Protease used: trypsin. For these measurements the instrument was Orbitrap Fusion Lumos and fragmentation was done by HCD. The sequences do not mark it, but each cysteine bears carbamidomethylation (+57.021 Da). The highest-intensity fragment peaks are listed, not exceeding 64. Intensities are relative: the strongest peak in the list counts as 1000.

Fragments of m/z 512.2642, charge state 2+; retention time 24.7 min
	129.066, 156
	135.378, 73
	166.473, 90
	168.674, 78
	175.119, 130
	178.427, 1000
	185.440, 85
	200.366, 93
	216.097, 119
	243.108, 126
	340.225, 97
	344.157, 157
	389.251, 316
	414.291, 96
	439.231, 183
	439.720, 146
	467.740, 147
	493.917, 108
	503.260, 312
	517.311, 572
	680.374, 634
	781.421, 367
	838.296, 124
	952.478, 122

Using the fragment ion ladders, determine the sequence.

Precursor record: m/z 512.2642 | charge 2+ | neutral mass 1022.514 Da.

y series, C-terminal end first, starting from the mass of water plus a proton (19.018):
y1 175.119: +156.101 = R
y3 389.251: +214.132 = possibly L/I + T (order not shown)
y4 517.311: +128.060 = Q
y5 680.374: +163.063 = Y
y6 781.421: +101.047 = T
y8 952.478: +171.057 = possibly G + N (order not shown)
End of the y ladder to MH+: 71.04 = A

From the N-terminus, the b series, with one proton (1.007) as its origin:
b 129.066: +128.059 = possibly Q, or A + G (order not shown)
b 243.108: +114.042 = N
b 344.157: +101.049 = T

Joining the ladders at b 129.066 and y 952.478: 57.02 = G

The steps fix AGNTYQ{214.132}R, where a mass stands for residues that they leave open.

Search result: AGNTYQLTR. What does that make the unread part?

The gap of 214.132 is LT, calculated 214.132.
The peptide's calculated mass is 1022.515 Da.

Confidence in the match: 99%
Fragment ions: b2 129.066, y1 175.119, NT internal 216.097, b3 243.108, b4 344.157, y3 389.251, y7-H2O++ 439.231, y7-NH3++ 439.720, y8-H2O++ 467.740, precursor-H2O++ 503.260, y4 517.311, y5 680.374, y6 781.421, y8 952.478